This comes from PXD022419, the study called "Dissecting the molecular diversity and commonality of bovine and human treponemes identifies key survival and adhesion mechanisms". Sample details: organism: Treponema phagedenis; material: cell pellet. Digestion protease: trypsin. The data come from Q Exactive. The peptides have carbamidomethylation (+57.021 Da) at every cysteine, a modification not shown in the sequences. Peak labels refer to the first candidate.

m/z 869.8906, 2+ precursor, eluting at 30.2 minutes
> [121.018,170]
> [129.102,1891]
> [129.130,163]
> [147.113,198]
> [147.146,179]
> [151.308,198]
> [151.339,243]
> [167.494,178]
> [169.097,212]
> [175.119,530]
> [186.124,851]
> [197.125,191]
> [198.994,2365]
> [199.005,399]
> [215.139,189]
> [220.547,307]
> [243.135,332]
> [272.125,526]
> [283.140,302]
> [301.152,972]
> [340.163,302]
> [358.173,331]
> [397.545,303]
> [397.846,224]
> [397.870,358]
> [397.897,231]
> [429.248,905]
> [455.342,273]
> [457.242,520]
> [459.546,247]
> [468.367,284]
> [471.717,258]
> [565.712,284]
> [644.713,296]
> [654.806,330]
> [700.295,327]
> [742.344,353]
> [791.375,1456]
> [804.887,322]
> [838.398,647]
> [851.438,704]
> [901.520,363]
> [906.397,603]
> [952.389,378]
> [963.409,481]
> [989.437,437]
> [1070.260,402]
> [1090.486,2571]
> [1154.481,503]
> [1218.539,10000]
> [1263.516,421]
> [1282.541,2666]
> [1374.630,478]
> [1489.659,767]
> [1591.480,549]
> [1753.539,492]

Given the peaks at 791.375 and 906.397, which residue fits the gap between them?
The separation is 115.022, consistent with aspartate (D) at residue mass 115.027.

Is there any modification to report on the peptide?
Modified: yes (oxidation on M9).

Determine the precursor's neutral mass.
1737.767 Da, calculated as (m/z − 1.00728) × 2.

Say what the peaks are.
175.119 is y1 +R, 791.375 is y6, 906.397 is y7 +D, 1154.481 is y9 +TM[Oxidation], 1282.541 is y11 +GA, 186.124 is b2 +GK, 301.152 is b3 +D, 358.173 is b4 +G, 457.242 is b5 +V, 989.437 is y8-CH4SO, 1090.486 is y9-CH4SO, 1218.539 is y11-CH4SO, 1374.630 is y13-CH4SO, 1489.659 is y14-CH4SO, 169.097 is b2-NH3, 283.140 is b3-H2O, 340.163 is b4-H2O, 429.248 is a5, 272.125 is int. DGV

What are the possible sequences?
GKDGVGATM[Oxidation]DNMELER
Match probability: 99%